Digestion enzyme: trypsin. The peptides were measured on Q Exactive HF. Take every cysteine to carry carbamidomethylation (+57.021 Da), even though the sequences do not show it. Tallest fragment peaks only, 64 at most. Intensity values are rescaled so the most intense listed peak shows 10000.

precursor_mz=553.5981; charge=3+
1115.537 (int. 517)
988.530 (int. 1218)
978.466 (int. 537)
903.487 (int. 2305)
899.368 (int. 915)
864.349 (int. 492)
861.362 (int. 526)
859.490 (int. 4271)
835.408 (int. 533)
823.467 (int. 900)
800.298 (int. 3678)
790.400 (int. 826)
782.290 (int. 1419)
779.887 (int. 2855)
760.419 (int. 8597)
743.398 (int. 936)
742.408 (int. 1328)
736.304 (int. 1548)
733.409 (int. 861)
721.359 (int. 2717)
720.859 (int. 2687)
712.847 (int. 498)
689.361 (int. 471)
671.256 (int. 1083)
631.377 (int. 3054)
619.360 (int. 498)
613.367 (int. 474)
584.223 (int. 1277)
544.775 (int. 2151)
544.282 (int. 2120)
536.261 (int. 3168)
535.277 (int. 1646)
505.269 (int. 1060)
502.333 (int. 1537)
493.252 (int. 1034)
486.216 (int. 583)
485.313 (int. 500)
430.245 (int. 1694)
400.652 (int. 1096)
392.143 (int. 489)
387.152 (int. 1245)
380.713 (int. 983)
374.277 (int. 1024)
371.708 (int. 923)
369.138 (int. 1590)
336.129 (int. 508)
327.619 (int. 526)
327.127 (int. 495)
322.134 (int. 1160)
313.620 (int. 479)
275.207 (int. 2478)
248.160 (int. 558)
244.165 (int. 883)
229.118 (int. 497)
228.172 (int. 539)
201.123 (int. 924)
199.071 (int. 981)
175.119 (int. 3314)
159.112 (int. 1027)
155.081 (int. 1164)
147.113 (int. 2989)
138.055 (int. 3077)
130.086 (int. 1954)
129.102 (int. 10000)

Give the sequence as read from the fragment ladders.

The neutral mass of the precursor (m/z 553.5981, 3+) is 1657.772 Da.

From a start of water plus a proton (19.018), the y ions read from the C-terminal end:
y1 147.113: +128.095 = K
y2 275.207: +128.094 = K
y3 374.277: +99.070 = V
y4 502.333: +128.056 = Q
y5 631.377: +129.044 = E
y6 760.419: +129.042 = E
y7 859.490: +99.071 = V
y8 988.530: +129.040 = E
What remains between the final y ion and the whole peptide (MH+)? 670.25 = a gap, left open

Stepping through the b ions from the N-terminus, beginning from a proton (1.007):
b(n) 584.223: +583.216 = a gap, left open
b(n) 671.256: +87.033 = S
b(n) 800.298: +129.042 = E
b(n) 899.368: +99.070 = V

What the steps support is <gap 583.216>SEVEEQVKK; they leave the rest open.

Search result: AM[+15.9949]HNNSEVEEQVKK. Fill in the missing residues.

583.216 Da is AM[+15.9949]HNN, whose residues add up to 583.217.
Its calculated mass is 1657.773 Da, and the precursor gives 1657.772.

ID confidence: 99%
Ion assignments: 129.102 (y1-H2O), 130.086 (y1-NH3), 147.113 (y1), 155.081 (b2-CH4SO), 201.123 (EV-CO internal), 228.172 (VK internal), 229.118 (EV internal), 275.207 (y2), 327.127 (b6-H2O(2+)), 327.619 (b6-NH3(2+)), 336.129 (b6(2+)), 369.138 (EEQ-H2O internal), 371.708 (y6-H2O(2+)), 374.277 (y3), 380.713 (y6(2+)), 387.152 (EEQ internal), 392.143 (b7-NH3(2+)), 400.652 (b7(2+)), 430.245 (y7(2+)), 485.313 (y4-NH3), 486.216 (VEEQ internal), 502.333 (y4), 584.223 (b5), 613.367 (y5-H2O), 631.377 (y5), 671.256 (b6), 720.859 (y12(2+)), 721.359 (y12(2+)+i), 736.304 (b7-CH4SO), 742.408 (y6-H2O), 743.398 (y6-NH3), 760.419 (y6), 782.290 (b7-H2O), 800.298 (b7), 859.490 (y7), 899.368 (b8), 988.530 (y8)